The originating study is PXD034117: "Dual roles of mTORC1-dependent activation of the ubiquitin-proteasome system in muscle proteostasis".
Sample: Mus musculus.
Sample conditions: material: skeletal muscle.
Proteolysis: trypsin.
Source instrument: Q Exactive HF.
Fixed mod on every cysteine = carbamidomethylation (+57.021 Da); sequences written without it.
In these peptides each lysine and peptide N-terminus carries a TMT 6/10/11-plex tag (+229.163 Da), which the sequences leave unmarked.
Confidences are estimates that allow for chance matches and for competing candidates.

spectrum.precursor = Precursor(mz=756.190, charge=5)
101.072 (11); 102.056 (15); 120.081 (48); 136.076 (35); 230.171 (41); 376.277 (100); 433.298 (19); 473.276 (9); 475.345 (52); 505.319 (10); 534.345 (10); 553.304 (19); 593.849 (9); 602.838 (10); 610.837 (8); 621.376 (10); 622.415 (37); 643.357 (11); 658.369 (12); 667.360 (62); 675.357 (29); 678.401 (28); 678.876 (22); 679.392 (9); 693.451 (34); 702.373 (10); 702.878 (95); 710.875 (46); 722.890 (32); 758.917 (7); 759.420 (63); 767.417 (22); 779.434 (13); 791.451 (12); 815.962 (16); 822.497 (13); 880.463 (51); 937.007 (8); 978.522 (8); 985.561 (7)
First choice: M[+15.9949]KEEEVEALLAGQEDSNGCINYEAFVK
Probability correct: 90%
PTMs: oxidation on M1 | Chemical formula: C155[13C]12H265N36[15N]3O55S2 | Calculated mass: 3775.8893 Da | Matched intensity: 47% | Bond coverage: 10 of 26 | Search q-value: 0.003 | Source protein: Myosin light chain 1/3, skeletal muscle isoform (Myl1, P05977) | Measured neutral mass: 3775.914 Da | Order taken from the database: M1-V6, L10-N21
Annotated peaks: 101.07: Imm-Q | 102.06: Imm-E | 120.08: Imm-F | 136.08: Imm-Y | 230.17: cleaved tag | 376.28: y1 | 475.35: y2 | 610.84: b6^2 | 622.42: y3 | 675.36: b7^2 | 693.45: y4 | 710.88: b8^2 | 767.42: b9^2 | 822.50: y5 | 985.56: y6